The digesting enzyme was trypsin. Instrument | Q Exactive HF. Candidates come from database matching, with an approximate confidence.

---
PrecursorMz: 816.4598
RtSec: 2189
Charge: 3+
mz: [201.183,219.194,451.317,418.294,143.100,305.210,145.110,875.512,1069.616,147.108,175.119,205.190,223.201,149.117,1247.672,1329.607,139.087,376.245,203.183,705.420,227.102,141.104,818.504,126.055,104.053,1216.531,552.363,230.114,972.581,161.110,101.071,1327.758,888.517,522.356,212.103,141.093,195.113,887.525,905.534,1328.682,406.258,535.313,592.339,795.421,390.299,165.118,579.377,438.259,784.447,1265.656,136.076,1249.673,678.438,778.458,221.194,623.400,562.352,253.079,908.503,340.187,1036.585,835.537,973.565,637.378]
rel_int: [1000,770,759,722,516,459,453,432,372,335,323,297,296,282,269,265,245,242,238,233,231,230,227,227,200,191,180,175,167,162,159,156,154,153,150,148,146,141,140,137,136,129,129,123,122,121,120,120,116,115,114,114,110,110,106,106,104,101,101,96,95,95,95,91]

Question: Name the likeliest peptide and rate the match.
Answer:
#1 (itraq8)-TWLLSMGATIPPPPETK(itraq8) | strong

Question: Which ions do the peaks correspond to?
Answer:
M immonium	104.053
internal GAT-H2O	212.103
internal GAT	230.114
intact tag	305.210
b1+	406.258
y5++	438.259
y1+	451.317
y7++	535.313
y2+	552.363
b2+	592.339
b3+	705.420
y4+	778.458
b4+	818.504
y5+	875.512
b5-H2O+	887.525
b5+	905.534
b6+	1036.585
y7+	1069.616
b9-H2O+	1247.672